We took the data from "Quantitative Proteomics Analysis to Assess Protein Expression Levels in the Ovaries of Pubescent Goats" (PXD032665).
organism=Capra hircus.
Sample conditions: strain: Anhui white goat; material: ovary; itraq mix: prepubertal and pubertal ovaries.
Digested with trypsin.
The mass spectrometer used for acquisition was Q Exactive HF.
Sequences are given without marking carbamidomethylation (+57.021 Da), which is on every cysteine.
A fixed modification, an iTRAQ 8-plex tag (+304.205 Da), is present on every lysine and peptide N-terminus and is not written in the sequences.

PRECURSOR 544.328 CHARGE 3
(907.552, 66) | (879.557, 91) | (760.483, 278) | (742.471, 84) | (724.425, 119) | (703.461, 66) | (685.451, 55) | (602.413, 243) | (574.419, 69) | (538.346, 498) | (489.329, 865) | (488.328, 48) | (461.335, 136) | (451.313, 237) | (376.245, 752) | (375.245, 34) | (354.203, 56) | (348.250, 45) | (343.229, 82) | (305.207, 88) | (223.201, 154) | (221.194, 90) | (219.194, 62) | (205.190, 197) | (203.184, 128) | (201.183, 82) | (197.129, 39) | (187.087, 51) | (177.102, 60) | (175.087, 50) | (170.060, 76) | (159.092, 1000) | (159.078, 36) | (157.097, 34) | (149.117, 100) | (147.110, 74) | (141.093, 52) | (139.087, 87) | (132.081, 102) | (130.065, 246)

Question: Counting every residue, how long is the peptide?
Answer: Number of residues: 9.

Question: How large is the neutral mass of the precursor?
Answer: 1629.962 Da. Working: subtract the proton mass 1.00728 from the m/z, then multiply by 3.

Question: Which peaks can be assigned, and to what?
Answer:
mz,ion
451.31,y1
538.35,y2
724.43,y3
376.25,b1
489.33,b2
602.41,b3
703.46,b4
760.48,b5
907.55,b6
354.20,y3-NH3++
685.45,b4-H2O
742.47,b5-H2O
348.25,a1
461.34,a2
574.42,a3
879.56,a6
159.09,Imm-W

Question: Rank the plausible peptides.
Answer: ALITGFWSK, near certain, 99%